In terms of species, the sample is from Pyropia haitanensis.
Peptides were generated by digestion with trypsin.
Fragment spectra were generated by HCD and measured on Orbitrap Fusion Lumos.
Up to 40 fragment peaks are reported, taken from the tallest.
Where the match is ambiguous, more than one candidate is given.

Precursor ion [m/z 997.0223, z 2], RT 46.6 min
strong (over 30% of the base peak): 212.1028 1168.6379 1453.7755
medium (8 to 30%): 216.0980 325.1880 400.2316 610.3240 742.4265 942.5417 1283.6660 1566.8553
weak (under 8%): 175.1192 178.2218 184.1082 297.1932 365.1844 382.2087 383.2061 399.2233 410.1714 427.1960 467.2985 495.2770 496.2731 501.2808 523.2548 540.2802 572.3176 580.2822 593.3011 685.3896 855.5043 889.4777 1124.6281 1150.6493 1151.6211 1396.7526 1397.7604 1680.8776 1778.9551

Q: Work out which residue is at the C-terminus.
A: Arginine [R].

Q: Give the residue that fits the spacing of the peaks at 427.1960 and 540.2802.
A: The spacing comes out at 113.0842. That corresponds to leucine or isoleucine (L/I), residue mass 113.0841.

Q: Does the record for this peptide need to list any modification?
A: No, nothing to report.

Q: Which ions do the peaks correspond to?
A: y1 at 175.1192; y3 at 400.2316; y4 at 501.2808; y5 at 572.3176; y7 at 742.4265; y8 at 855.5043; y9 at 942.5417; y11 at 1168.6379; y12 at 1283.6660; y13 at 1396.7526; y14 at 1453.7755; y15 at 1566.8553; y17^2+ at 889.4777; b2 at 216.0980; b4 at 427.1960; b5 at 540.2802; y3-17 at 383.2061; y11-17 at 1151.6211; b4-17 at 410.1714; b5-17 at 523.2548; b6-17 at 580.2822; internal NP-28 at 184.1082; internal NP at 212.1028; internal PNI at 325.1880; internal PNIG at 382.2087; internal IGLD at 399.2233; internal PNIGLD at 610.3240; y13 M+1 at 1397.7604

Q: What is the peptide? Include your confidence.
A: TNPNIGLDPESLGLATPQR
ID confidence: 0.99
Runners-up: none

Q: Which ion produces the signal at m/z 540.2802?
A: Peak at m/z 540.2802, assigned b5: the first 5 residues (TNPNI), charge 1+.